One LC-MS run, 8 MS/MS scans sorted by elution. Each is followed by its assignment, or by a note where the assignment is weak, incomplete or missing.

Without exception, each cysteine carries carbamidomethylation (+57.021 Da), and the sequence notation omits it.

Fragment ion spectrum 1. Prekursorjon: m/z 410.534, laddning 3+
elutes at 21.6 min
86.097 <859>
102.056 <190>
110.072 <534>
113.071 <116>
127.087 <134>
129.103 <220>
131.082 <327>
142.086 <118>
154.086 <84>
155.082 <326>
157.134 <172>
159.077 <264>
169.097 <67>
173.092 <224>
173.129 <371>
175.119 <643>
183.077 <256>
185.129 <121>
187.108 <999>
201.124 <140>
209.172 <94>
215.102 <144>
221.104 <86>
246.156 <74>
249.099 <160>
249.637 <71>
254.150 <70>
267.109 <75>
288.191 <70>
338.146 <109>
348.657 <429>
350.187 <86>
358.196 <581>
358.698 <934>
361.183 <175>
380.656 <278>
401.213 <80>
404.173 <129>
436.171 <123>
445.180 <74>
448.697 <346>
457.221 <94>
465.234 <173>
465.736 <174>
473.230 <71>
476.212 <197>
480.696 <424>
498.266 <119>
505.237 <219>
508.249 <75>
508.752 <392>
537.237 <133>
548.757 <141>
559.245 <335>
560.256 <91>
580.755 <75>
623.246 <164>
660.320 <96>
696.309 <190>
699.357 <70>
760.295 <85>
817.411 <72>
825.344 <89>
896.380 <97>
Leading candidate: none found

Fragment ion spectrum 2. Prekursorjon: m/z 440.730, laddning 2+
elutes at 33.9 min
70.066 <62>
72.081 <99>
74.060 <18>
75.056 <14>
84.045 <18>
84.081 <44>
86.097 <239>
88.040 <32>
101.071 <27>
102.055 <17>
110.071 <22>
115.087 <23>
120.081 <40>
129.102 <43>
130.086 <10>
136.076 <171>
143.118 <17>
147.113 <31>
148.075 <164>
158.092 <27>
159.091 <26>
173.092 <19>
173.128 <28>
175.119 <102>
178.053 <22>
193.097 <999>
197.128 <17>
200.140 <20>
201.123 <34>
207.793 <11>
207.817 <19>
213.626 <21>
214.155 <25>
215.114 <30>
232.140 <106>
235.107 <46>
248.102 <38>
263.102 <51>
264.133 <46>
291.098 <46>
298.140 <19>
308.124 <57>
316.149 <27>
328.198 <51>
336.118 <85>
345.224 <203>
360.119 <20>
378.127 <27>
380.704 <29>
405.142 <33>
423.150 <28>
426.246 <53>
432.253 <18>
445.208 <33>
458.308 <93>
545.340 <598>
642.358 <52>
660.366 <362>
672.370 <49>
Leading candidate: unknown

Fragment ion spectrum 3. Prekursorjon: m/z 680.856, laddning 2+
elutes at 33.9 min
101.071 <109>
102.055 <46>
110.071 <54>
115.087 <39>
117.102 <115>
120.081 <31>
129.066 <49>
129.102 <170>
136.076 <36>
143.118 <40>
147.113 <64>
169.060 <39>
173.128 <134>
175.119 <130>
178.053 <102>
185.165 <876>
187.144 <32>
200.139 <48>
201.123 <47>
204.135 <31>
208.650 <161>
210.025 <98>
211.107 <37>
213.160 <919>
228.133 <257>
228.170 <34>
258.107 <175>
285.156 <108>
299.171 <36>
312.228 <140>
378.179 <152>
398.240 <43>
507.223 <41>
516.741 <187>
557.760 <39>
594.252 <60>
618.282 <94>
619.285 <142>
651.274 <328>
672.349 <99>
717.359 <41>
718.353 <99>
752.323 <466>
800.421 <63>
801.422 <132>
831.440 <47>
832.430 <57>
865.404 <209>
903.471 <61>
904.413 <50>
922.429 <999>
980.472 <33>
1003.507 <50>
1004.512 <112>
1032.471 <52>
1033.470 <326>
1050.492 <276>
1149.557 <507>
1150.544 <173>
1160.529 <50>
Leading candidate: not identified

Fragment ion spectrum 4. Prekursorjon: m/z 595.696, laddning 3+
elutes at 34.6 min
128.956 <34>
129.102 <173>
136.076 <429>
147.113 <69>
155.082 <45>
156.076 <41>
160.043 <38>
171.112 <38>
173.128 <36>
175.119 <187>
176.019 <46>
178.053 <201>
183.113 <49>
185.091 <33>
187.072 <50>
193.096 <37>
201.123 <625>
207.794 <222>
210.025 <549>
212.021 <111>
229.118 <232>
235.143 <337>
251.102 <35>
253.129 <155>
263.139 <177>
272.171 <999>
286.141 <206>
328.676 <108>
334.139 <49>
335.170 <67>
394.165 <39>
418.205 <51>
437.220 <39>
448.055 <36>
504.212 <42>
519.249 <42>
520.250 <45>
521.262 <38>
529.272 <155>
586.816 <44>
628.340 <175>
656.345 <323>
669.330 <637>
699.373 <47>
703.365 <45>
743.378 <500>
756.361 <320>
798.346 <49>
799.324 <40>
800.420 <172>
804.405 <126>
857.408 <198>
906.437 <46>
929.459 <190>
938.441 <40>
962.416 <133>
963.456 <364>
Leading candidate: none found

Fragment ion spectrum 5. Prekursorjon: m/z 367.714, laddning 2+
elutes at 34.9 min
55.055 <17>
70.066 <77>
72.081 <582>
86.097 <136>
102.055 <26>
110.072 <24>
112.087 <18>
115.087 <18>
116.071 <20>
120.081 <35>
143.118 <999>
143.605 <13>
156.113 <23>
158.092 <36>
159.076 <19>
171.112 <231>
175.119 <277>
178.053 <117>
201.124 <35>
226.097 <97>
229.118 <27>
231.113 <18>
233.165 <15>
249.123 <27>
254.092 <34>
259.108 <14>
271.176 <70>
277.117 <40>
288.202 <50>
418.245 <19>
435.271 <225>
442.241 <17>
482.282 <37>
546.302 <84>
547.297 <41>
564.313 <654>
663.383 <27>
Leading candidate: no confident match

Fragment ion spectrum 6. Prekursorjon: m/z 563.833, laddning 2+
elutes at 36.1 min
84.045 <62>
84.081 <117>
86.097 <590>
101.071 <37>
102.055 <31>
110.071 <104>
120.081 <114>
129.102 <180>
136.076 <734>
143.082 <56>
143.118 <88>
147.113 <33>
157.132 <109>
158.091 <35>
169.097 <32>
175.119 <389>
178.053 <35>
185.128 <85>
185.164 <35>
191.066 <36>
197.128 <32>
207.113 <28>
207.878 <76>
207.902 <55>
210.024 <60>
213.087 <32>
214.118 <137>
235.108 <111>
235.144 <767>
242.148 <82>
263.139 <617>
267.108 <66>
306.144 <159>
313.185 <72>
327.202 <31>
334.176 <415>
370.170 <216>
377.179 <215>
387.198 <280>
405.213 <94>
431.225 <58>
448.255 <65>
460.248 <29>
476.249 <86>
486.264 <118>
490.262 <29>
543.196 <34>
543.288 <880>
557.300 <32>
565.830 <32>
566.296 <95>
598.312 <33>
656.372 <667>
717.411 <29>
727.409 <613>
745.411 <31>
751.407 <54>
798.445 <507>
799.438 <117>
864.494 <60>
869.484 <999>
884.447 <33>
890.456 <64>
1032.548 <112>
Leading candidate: no reliable match

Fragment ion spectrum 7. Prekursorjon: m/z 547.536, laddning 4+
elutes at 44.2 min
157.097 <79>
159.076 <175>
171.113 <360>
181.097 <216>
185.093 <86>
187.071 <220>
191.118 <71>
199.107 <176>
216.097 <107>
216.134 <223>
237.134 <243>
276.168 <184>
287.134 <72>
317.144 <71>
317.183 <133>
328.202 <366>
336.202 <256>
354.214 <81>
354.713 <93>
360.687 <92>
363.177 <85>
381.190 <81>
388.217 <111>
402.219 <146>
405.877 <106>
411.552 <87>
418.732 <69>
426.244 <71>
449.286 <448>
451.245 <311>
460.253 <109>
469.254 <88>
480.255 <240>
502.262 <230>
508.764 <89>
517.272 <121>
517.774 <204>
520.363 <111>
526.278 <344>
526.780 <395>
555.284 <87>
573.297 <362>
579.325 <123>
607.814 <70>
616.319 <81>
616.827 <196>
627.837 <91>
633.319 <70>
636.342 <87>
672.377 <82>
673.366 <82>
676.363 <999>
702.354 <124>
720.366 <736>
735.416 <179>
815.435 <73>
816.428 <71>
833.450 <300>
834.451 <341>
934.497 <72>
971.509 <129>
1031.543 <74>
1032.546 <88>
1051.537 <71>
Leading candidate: no confident match

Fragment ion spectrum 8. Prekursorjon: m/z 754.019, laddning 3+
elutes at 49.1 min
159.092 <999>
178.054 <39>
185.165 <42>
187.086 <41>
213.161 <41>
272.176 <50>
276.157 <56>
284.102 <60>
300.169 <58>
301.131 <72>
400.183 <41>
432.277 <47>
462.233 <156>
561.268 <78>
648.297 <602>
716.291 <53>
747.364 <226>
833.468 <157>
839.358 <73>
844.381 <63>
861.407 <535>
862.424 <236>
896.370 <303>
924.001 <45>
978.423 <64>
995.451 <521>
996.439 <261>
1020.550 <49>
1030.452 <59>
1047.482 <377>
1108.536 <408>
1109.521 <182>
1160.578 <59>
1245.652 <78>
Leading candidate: no confident match

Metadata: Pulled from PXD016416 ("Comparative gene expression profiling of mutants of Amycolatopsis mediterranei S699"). This sample is of Amycolatopsis mediterranei S699 origin. Cleaved with trypsin. Tandem mass spectra were obtained on Q Exactive.